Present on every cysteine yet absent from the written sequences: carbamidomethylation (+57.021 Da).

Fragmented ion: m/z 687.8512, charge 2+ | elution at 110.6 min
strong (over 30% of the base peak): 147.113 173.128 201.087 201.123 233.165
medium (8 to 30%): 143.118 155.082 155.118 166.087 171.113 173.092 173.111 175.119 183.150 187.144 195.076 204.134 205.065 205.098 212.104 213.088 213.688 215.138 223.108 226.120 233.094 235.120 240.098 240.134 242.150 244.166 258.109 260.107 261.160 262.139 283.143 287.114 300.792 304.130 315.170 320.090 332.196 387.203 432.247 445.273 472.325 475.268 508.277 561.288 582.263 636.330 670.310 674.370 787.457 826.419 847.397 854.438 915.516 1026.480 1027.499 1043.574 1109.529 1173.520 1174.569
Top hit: AEMQQILQ(+0.98)GLDK (very high)
PTMs: deamidation on Q8
Error: +1.3 ppm
Intensity explained: 22%
Bond coverage: 9 of 11
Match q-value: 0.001
From protein: Argininosuccinate lyase (Asl, P20673)
Matched peaks: 201.087 is b2, 147.113 is y1, 262.139 is y2, 173.092 is a2, 674.370 is y6, 915.516 is y8, 432.247 is y4, 787.457 is y7, 561.288 is y5, 304.130 is a3, 1043.574 is y9

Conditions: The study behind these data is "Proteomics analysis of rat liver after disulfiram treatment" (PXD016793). Sample origin: Rattus norvegicus. The sample: strain: Sprague-Dawley; material: liver; treatment: none (standard diet alone); dose: 0 mg/kg body weight; medium: standard diet; time: 12 weeks. Proteolytic enzyme: trypsin. Spectra were recorded on Q Exactive using HCD fragmentation.